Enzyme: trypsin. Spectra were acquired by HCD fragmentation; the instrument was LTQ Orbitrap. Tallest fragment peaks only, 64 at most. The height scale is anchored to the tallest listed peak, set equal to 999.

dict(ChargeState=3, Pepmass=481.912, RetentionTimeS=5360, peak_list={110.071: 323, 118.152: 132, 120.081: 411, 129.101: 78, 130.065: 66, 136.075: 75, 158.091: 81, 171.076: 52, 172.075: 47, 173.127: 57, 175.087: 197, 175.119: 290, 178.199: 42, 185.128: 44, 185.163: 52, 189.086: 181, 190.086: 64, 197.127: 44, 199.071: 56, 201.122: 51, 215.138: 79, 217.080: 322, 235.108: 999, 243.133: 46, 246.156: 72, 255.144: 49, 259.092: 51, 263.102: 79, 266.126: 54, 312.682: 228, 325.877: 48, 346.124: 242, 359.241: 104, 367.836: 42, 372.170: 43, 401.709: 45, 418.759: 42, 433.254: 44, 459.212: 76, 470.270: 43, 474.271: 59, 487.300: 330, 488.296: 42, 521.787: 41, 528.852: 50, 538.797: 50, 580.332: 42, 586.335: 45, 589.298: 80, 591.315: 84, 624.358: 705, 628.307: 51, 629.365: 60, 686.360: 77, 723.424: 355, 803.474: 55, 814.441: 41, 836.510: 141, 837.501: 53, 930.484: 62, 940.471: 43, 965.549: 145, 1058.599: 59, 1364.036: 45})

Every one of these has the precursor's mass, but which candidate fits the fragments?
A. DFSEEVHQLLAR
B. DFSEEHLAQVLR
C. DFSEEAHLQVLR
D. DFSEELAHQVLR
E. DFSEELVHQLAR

E, i.e. DFSEELVHQLAR. b and y ions with a match: 8 for A, 6 for B, 6 for C, 7 for D and 12 for E.

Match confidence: confident, 99%
Peak identities:
ion	m/z
y(1)	175.119
y(2)	246.156
y(3)	359.241
y(4)	487.300
y(5)	624.358
y(5) 2+	312.682
y(6)	723.424
y(7)	836.510
y(7) 2+	418.759
y(8)	965.549
y(10) 2+	591.315
b(2)	263.102
y(1)-NH3	158.091
y(4)-NH3	470.270
y(8)-H2O 2+	474.271
y(9)-H2O 2+	538.797
a(2)	235.108
internal LA	185.128
internal SE-CO	189.086
internal SE-H2O	199.071
internal EL-CO	215.138
internal SE	217.080
internal EL	243.133
internal EE	259.092
internal HQ	266.126
internal SEE	346.124
internal SEEL	459.212
immonium H	110.071
immonium F	120.081